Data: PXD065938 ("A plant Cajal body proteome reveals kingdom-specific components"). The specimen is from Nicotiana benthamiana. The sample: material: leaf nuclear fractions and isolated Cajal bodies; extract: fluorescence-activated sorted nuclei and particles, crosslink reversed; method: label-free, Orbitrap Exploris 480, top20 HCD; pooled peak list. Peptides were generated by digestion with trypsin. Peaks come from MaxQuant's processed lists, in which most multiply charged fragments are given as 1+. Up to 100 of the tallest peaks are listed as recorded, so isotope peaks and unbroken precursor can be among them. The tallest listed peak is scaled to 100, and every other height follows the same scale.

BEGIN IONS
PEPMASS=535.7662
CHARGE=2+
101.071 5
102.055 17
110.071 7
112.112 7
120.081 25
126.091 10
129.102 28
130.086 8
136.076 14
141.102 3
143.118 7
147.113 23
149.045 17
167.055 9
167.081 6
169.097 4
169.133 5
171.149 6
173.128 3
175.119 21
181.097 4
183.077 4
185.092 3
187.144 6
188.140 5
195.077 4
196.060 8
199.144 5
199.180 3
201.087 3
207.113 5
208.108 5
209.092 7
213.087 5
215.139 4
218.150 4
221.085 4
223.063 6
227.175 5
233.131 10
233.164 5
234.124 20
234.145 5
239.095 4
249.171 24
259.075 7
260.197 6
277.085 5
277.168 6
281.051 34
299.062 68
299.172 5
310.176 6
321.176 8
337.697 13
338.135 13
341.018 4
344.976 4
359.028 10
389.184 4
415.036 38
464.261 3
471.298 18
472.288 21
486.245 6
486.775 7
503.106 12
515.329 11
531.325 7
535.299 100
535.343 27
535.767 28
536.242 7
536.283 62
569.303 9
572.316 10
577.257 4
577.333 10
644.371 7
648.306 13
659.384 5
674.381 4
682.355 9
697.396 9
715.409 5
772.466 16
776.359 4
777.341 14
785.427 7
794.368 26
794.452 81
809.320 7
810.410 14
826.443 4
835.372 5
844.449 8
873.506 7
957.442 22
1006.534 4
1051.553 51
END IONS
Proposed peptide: (+26)-IHQENFEK, long shot, 35%; alternatively other, likely, 65%
Explained peaks:
- 147.11: y1+
- 794.37: y6+
- 277.17: b2+
- 648.31: b5+
- 129.10: y1-H2O+
- 130.09: y1-NH3+
- 776.36: y6-H2O+
- 777.34: y6-NH3+
- 389.18: b6-H2O++
- 112.11: a1+
- 249.17: a2+
- 535.77: parent++
- 101.07: imm(Q)
- 102.06: imm(E)
- 110.07: imm(H)
- 120.08: imm(F)